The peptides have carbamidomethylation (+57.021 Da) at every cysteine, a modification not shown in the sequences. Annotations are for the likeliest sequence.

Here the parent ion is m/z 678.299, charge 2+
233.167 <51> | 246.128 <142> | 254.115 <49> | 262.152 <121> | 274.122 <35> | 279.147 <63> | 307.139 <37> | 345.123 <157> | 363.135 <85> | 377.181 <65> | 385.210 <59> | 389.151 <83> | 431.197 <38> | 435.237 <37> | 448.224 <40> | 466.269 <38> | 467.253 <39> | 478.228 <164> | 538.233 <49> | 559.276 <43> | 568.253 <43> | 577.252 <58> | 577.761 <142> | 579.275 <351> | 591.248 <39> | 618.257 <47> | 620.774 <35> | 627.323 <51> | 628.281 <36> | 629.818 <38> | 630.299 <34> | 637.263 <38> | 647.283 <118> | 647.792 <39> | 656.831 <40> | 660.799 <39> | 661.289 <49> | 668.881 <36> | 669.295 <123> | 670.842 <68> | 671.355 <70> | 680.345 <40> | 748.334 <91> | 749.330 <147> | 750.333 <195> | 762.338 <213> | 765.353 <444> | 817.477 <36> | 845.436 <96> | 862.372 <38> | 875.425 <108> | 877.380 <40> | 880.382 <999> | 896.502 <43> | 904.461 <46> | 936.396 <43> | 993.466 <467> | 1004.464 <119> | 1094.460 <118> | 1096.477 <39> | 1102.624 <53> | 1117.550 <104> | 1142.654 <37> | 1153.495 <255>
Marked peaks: 262.152 (y2 +SR), 377.181 (y3 +D), 478.228 (y4 +T), 579.275 (y5 +T), 765.353 (y6 +W), 880.382 (y7 +D), 993.466 (y8 +I), 1153.495 (y9 +C), 577.252 (y9(2+)), 363.135 (b3 +TTC), 591.248 (b5 +ID), 1094.460 (b9), 748.334 (y6-17), 862.372 (y7-18), 568.253 (y9-18(2+)), 345.123 (b3-18), 669.295 (parent-18(2+)), 246.128 (int(CI-28)), 274.122 (int(CI)), 389.151 (int(CID))
Possible sequences:
  TTCIDWTTDSR | 0.99
Modifications: only the fixed ones | Molecular formula: C55H86N16O22S | Calculated mass: 1354.5823 Da | Backbone bonds with an ion: 8 of 10 | Precursor neutral mass: 1354.583 Da | Order not shown by the fragments: S10-R11

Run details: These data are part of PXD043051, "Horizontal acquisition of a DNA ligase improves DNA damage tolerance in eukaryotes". Species sampled: Adineta vaga. Soluble protein extraction by Dounce lysis, dialysis, FASP tryptic digestion, nanoUHPLC (C18 25 cm) on timsTOF Pro (Bruker) nanoLC-MS/MS. Sample conditions: material: whole animal soluble protein extract. Digestion was done with trypsin. Spectrometer: timsTOF Pro.